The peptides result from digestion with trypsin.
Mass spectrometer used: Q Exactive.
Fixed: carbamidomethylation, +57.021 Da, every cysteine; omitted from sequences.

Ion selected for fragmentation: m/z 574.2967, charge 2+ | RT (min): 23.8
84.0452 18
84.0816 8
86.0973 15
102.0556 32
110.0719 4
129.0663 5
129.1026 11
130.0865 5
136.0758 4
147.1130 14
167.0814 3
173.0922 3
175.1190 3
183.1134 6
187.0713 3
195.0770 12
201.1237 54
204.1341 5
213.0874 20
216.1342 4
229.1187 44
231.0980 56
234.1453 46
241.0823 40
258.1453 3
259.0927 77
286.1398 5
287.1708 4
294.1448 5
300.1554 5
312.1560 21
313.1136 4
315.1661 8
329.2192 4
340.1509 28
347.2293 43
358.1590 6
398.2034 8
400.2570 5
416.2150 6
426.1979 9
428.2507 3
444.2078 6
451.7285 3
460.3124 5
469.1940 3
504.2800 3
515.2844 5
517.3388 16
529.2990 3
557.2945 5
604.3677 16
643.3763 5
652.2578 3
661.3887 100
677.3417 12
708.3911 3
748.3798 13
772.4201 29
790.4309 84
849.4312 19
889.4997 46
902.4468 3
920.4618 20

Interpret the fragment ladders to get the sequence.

For precursor m/z 574.2967 and charge 2+: neutral mass 1146.579 Da.

y series, C-terminal end first, starting from the mass of water plus a proton (19.018):
y1 147.1130: +128.0952 = K
y2 234.1453: +87.0323 = S
y3 347.2293: +113.0840 = L/I
y4 460.3124: +113.0831 = L/I
y5 517.3388: +57.0264 = G
y6 604.3677: +87.0289 = S
y7 661.3887: +57.0210 = G
y8 790.4309: +129.0422 = E
y9 889.4997: +99.0688 = V
Remaining mass between the last y ion and MH+: 258.09 = possibly E + E

The b ladder begins at 1.007 (a proton) and is read from the N-terminus:
b2 259.0927: +258.0854 = possibly E + E
b3 358.1590: +99.0663 = V

Putting the steps together: [258.0854 Da]VEGSGLLSK. This is not a full sequence. I and L are not distinguished.

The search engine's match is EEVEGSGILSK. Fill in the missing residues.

258.0854 Da is EE, whose residues add up to 258.085.
Its calculated mass is 1146.577 Da, and the precursor gives 1146.579.

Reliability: confident, 99%
Ion assignments: imm(E-18) 84.0452 | imm(K-17) 84.0816 | imm(L/I) 86.0973 | a1 102.0556 | y1-18 129.1026 | y1-17 130.0865 | y1 147.1130 | internal LS-18 183.1134 | internal EG 187.0713 | internal LS 201.1237 | y2-18 216.1342 | a2 231.0980 | y2 234.1453 | b2-18 241.0823 | internal SGI 258.1453 | b2 259.0927 | internal VEG 286.1398 | internal GSGI 315.1661 | y3-18 329.2192 | b3-18 340.1509 | y3 347.2293 | b3 358.1590 | y4 460.3124 | b4-18 469.1940 | y5 517.3388 | y6 604.3677 | y7-18 643.3763 | y7 661.3887 | y8-18 772.4201 | y8 790.4309 | y9 889.4997
Probably co-isolated: DIATACTQLR, charge 2, m/z 574.79; its peaks: y1 175.1190 | b2 229.1187 | b3 300.1554 | y5 677.3417 | y6 748.3798 | y7 849.4312 | y8 920.4618